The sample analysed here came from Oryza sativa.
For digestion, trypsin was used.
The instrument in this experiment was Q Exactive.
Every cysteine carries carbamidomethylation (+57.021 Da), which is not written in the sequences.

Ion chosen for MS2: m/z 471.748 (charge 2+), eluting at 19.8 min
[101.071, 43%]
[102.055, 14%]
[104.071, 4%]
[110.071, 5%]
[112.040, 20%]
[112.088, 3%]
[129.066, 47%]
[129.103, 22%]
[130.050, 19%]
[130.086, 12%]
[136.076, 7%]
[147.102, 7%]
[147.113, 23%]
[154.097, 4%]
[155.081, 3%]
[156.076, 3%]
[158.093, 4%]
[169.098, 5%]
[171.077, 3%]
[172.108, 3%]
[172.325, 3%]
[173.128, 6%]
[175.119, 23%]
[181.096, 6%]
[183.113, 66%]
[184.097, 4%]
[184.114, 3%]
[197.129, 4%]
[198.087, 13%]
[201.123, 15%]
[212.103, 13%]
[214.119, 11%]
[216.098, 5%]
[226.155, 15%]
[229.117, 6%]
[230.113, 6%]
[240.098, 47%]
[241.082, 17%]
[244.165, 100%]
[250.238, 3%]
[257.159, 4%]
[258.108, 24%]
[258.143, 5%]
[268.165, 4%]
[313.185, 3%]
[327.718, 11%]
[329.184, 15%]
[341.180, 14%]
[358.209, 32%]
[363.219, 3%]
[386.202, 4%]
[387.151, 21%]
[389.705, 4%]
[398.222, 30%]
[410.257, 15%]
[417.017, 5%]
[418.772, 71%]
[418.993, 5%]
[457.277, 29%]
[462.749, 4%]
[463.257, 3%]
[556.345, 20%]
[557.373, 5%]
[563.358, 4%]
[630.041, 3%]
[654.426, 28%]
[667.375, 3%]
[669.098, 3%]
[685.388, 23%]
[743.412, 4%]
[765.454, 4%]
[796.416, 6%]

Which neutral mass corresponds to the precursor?
The neutral mass is 941.481 Da, from (m/z − 1.00728) × 2.

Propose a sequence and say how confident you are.
(+42.01)-SQEVVNPK
Probability correct: 99%

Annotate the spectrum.
101.071 [imm Q], 102.055 [a1], 129.103 [y1-H2O], 130.050 [b1], 130.086 [y1-NH3], 147.113 [y1], 201.123 [internal EV-CO], 212.103 [internal NP], 214.119 [internal VN], 226.155 [y2-H2O], 229.117 [internal EV], 230.113 [a2], 240.098 [b2-H2O], 241.082 [b2-NH3], 244.165 [y2], 258.108 [b2], 313.185 [internal VVN], 341.180 [y3-NH3], 358.209 [y3], 387.151 [b3], 398.222 [y7-H2O++], 457.277 [y4], 556.345 [y5], 667.375 [y6-H2O], 685.388 [y6], 796.416 [y7-NH3]